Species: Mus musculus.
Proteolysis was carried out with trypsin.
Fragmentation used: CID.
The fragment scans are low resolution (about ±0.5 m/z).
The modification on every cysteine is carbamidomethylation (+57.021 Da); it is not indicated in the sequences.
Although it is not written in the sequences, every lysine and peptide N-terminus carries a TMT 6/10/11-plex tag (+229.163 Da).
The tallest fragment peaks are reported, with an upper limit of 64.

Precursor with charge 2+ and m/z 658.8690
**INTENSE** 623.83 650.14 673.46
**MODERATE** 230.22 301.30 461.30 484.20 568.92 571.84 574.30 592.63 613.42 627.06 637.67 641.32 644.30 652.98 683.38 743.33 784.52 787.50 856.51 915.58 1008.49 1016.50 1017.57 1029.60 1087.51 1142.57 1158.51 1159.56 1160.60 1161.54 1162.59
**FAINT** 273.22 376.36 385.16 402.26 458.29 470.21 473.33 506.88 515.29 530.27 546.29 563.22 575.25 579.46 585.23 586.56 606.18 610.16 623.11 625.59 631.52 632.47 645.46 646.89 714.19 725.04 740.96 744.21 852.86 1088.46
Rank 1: ACLVNQNLR [99%]
Modifications: only the fixed ones; Formula: C52[13C]4H98N17[15N]O16S; Mass error: +0.1 ppm; Share of listed intensity explained: 45%; Bond coverage: 8 of 8; Termini: one end was not made by the enzyme
Annotation:
402.26  y3
530.27  y4
644.30  y5
743.33  y6
856.51  y7
1016.50  y8
301.30  b1
461.30  b2
574.30  b3
673.46  b4
787.50  b5
915.58  b6
1029.60  b7
1142.57  b8
385.16  y3-17
273.22  a1
546.29  a3
650.14  precursor-18^2+
575.25  b3 isotope
744.21  y6 isotope
1017.57  y8 isotope